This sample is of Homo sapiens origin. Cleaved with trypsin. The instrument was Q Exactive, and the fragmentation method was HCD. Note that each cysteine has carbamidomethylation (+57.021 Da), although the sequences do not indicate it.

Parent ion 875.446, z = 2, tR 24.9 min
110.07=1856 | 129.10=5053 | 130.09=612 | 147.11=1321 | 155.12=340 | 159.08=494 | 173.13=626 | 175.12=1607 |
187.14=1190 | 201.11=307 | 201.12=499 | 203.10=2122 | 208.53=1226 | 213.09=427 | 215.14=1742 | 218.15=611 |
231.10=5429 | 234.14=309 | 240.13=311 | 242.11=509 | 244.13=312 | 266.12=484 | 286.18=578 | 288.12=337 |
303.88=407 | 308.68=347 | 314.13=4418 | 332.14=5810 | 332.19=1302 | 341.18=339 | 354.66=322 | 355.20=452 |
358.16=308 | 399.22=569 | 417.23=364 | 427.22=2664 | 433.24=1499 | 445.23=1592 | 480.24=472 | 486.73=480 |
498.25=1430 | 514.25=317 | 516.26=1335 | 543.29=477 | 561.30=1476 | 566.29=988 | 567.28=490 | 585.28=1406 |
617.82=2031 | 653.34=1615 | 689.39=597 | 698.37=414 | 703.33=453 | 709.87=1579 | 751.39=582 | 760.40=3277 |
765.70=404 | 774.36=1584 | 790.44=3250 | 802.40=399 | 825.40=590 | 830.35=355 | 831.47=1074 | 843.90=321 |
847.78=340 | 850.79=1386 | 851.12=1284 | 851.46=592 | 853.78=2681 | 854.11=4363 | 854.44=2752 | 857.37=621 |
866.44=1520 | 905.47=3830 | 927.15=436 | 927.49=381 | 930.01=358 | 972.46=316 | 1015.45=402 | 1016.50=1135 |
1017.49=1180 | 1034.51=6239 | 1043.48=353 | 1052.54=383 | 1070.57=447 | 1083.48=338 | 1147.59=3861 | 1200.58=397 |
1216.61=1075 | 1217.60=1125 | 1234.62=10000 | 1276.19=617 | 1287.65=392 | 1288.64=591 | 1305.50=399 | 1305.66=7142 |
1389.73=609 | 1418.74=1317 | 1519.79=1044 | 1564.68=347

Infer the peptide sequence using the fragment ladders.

The neutral mass calculated from the precursor m/z 875.446 and charge 2+ is 1748.877 Da.

Here is the y series, read from the C-terminus and starting from water plus a proton (19.018):
y1 147.11: +128.09 = K
y2 218.15: +71.04 = A
y3 332.19: +114.04 = N
y4 433.24: +101.05 = T
y5 561.30: +128.06 = Q
y6 689.39: +128.09 = K
y7 790.44: +101.05 = T
y8 905.47: +115.03 = D
y9 1034.51: +129.04 = E
y10 1147.59: +113.08 = L/I
y11 1234.62: +87.03 = S
y12 1305.66: +71.04 = A
y13 1418.74: +113.08 = L/I
y14 1519.79: +101.05 = T
What remains between the final y ion and the whole peptide (MH+)? 230.09 = perhaps E + T, or M + V (order unknown)

b ions: N-terminus first, starting mass one proton (1.007):
b2 231.10: +230.09 = perhaps E + T, or M + V (order unknown)
b3 332.14: +101.04 = T
b4 445.23: +113.09 = L/I
b5 516.26: +71.03 = A

From these steps alone: [230.09]TLASLEDTKQTNAK. Each L may be isoleucine.

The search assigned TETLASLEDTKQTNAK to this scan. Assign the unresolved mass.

Gap 230.09 -> TE (230.090)
Peptide mass: 1748.879 Da (calculated).

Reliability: near certain, 99%
Fragment annotation:
- y1-18, 129.10
- y1-17, 130.09
- y1, 147.11
- internal AS, 159.08
- internal TL-28, 187.14
- y2-17, 201.12
- a2, 203.10
- b2-18, 213.09
- internal TL, 215.14
- y2, 218.15
- b2, 231.10
- internal TLA, 286.18
- b3-18, 314.13
- b3, 332.14
- y3, 332.19
- internal LED, 358.16
- a4, 417.23
- b4-18, 427.22
- y4, 433.24
- b4, 445.23
- b5-18, 498.25
- b5, 516.26
- y5-18, 543.29
- y5, 561.30
- b6-18, 585.28
- y11^2+, 617.82
- y12^2+, 653.34
- y6, 689.39
- b7-18, 698.37
- y13^2+, 709.87
- y14-18^2+, 751.39
- y14^2+, 760.40
- y7, 790.44
- b15^2+, 802.40
- p-18^2+, 866.44
- y8, 905.47
- y9-18, 1016.50
- y9-17, 1017.49
- y9, 1034.51
- b10-18, 1043.48
- y10, 1147.59
- y11-18, 1216.61
- y11-17, 1217.60
- y11, 1234.62
- y12-18, 1287.65
- y12-17, 1288.64
- y12, 1305.66
- y13, 1418.74
- y14, 1519.79